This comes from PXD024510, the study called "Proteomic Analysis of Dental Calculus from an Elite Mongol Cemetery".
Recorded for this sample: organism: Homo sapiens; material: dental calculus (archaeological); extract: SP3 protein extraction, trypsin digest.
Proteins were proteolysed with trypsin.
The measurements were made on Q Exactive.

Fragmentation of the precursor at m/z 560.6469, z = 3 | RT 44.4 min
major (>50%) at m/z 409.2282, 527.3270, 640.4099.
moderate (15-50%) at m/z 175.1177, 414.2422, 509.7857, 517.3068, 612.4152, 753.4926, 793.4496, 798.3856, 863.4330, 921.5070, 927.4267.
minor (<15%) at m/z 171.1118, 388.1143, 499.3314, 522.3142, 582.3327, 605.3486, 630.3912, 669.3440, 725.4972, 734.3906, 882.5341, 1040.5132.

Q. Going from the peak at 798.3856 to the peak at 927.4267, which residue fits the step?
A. Measured gap 129.0411 versus residue mass 129.0426: a match to glutamate (E).

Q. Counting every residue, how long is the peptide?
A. A total of 14 residues.

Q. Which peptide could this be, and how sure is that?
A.
* RTGVILIEEM[+15.9949]LPHR 99%

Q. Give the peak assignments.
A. 175.1177 is y1+, 409.2282 is y3+, 522.3142 is y4+, 669.3440 is y5+, 798.3856 is y6+, 927.4267 is y7+, 1040.5132 is y8+, 414.2422 is b4+, 527.3270 is b5+, 640.4099 is b6+, 753.4926 is b7+, 882.5341 is b8+, 605.3486 is y5-CH4SO+, 734.3906 is y6-CH4SO+, 863.4330 is y7-CH4SO+, 499.3314 is a5+, 612.4152 is a6+, 725.4972 is a7+

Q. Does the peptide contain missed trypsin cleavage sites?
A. The count is 1, after R1.

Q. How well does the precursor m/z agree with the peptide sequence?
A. Referenced to the computed m/z of 560.6469, the error is 0.0 ppm.

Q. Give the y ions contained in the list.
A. y1, y3, y4, y5, y6, y7 and y8.

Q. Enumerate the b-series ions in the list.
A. b4, b5, b6, b7 and b8.